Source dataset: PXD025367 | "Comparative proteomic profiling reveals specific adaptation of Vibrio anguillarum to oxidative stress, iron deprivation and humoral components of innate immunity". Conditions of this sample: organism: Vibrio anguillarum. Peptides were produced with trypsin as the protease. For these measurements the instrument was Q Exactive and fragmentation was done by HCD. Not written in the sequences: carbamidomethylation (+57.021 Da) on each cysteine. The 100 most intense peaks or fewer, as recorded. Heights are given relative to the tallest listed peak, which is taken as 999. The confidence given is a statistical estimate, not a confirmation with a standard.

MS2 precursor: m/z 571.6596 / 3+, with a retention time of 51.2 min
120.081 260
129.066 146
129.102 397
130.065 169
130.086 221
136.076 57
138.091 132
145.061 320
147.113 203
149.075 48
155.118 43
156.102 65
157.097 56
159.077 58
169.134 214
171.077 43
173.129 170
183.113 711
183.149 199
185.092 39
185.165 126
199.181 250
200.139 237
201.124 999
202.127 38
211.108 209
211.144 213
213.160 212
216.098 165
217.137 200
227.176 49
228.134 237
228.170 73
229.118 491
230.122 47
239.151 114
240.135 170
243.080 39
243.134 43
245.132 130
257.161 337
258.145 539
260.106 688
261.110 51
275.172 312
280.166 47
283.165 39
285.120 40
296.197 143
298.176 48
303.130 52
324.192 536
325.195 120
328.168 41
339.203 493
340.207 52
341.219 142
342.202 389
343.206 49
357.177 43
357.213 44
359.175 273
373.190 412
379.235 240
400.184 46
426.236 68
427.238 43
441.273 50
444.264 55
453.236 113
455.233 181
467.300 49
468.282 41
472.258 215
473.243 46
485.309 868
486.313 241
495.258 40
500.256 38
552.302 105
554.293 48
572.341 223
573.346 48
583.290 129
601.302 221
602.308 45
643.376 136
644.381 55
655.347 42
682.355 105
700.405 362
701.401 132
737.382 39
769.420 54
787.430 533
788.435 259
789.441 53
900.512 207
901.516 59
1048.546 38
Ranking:
1) EVLMQVILSGASPLQK (prob. 50%)
2) EVLMQVLLSGASPLQK (prob. 50%)
Leucine and isoleucine cannot be told apart here.
Neutral mass: 1711.957 Da
Peak annotations, taking the likeliest candidate: 147.11 -> y1, 275.17 -> y2, 138.09 -> y2 2+, 485.31 -> y4, 643.38 -> y6, 700.41 -> y7, 787.43 -> y8, 900.51 -> y9, 229.12 -> b2, 342.20 -> b3, 473.24 -> b4, 601.30 -> b5, 129.10 -> y1-H2O, 130.09 -> y1-NH3, 257.16 -> y2-H2O, 258.15 -> y2-NH3, 467.30 -> y4-H2O, 468.28 -> y4-NH3, 769.42 -> y8-H2O, 211.11 -> b2-H2O, 324.19 -> b3-H2O, 455.23 -> b4-H2O, 583.29 -> b5-H2O, 682.36 -> b6-H2O, 201.12 -> a2, 129.07 -> GA internal, 145.06 -> SG internal, 157.10 -> SP-CO internal, 159.08 -> AS internal, 183.15 -> PL-CO internal, 185.09 -> SP internal, 185.17 -> VL-CO internal, 199.18 -> IL-CO internal, 200.14 -> QV-CO internal, 211.14 -> PL internal, 213.16 -> VL internal, 216.10 -> SGA internal, 217.14 -> LM-CO internal, 227.18 -> IL internal, 228.13 -> QV internal, 245.13 -> LM internal, 260.11 -> MQ internal, 280.17 -> SPL-H2O internal, 298.18 -> SPL internal, 303.13 -> SGAS internal, 339.20 -> PLQ internal, 341.22 -> QVI internal, 359.18 -> MQV internal, 373.19 -> LMQ internal, 426.24 -> SPLQ internal, 472.26 -> VLMQ internal, 202.13 -> a2 M+1, 230.12 -> b2 M+1, 261.11 -> MQ internal M+1, 325.20 -> b3-H2O M+1, 340.21 -> PLQ internal M+1, 343.21 -> b3 M+1, 486.31 -> y4 M+1, 602.31 -> b5 M+1, 644.38 -> y6 M+1, 788.44 -> y8 M+1, 789.44 -> y8 M+2, 901.52 -> y9 M+1